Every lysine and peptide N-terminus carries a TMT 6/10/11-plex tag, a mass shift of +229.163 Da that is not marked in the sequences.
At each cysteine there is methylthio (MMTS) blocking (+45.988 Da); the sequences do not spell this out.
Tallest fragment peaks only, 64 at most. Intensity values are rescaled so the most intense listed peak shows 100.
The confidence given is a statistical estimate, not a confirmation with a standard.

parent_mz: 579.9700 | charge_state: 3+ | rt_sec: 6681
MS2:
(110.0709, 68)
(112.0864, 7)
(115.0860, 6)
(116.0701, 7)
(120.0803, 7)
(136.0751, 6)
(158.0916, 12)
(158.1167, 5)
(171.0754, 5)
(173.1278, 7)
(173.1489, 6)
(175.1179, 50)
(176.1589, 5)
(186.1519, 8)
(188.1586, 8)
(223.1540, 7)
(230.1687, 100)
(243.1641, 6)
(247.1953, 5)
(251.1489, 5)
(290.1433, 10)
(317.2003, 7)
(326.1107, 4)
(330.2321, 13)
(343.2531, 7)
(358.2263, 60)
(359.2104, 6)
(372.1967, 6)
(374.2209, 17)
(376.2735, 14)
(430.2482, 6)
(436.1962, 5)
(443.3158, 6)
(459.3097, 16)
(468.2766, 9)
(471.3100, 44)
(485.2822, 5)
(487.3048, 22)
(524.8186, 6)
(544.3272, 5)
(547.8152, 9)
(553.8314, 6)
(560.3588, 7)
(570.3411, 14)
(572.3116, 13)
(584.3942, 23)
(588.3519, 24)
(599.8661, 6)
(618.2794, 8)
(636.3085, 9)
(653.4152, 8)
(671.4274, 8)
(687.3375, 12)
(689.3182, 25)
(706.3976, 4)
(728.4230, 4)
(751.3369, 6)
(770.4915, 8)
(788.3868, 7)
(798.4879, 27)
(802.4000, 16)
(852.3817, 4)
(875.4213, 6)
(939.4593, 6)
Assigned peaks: 112.0864 (immonium R-NH3) | 158.0916 (y1-NH3) | 175.1179 (y1) | 230.1687 (intact tag) | 330.2321 (a1) | 358.2263 (b1) | 372.1967 (y3-CH4SO) | 436.1962 (y3) | 443.3158 (a2) | 471.3100 (b2) | 485.2822 (y4-CH4SO) | 572.3116 (y5-CH4SO) | 584.3942 (b3) | 636.3085 (y5) | 653.4152 (b4-H2O) | 671.4274 (b4) | 687.3375 (y6-CH4SO) | 751.3369 (y6) | 788.3868 (y7-CH4SO) | 852.3817 (y7) | 875.4213 (y8-CH4SO)
Leading candidate: QILSQSTDSLNM(ox)R
Probability: 0.99
Next best: n/a
Mods: oxidation on M12
Calculated monoisotopic mass: 1736.8930 Da
Bond coverage: 9 of 12
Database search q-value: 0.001
Observed mass: 1736.888 Da
Order not fixed by the main ion series: Q5-S6, S9-L10, N11-M12

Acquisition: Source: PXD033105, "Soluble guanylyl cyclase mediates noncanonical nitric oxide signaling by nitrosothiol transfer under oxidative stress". The study's record names Mus musculus and Rattus norvegicus. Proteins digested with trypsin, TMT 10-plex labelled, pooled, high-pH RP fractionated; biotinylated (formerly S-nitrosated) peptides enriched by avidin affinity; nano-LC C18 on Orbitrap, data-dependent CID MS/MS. Cleavage enzyme: trypsin. Data were collected on Q Exactive HF.